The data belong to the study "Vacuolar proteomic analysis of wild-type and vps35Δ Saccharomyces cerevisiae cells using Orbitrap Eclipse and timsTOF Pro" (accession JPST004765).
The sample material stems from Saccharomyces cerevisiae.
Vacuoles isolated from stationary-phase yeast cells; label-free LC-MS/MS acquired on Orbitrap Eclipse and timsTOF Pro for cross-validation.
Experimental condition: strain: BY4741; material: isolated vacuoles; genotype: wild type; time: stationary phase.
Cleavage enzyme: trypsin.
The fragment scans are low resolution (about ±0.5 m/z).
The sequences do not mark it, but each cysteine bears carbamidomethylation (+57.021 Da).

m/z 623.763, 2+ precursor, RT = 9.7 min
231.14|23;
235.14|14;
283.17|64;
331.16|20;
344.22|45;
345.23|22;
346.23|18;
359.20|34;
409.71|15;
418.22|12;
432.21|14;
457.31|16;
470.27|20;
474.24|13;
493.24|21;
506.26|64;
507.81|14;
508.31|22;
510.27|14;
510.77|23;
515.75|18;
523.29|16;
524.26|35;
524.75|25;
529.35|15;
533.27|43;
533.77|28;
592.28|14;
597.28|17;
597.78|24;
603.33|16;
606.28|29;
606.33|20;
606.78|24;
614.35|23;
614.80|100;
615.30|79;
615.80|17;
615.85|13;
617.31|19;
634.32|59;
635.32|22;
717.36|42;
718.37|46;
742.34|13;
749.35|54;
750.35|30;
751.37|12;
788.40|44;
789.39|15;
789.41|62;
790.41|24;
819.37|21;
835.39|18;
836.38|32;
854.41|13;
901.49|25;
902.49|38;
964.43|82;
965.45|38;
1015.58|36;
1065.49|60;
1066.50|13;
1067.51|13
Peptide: KDDFQDSQTY
Conf.: 99%
Lower-ranked matches: nothing close
Chemical formula: C53H75N13O22
Theoretical neutral mass: 1245.5150 Da
Intensity explained: 42%
Bond coverage: 7 of 9
Precursor neutral mass: 1245.511 Da
Cleavage: one end was not made by the enzyme
Matched peaks:
283.17  y2
331.16  a3
359.20  b3
506.26  b4
533.27  b9++
606.28  a5
614.80  p-H2O++
617.31  b5-NH3
634.32  b5
635.32  b5 iso1
749.35  b6
750.35  b6 iso1
819.37  b7-NH3
836.38  b7
964.43  b8
965.45  b8 iso1
1065.49  b9
1066.50  b9 iso1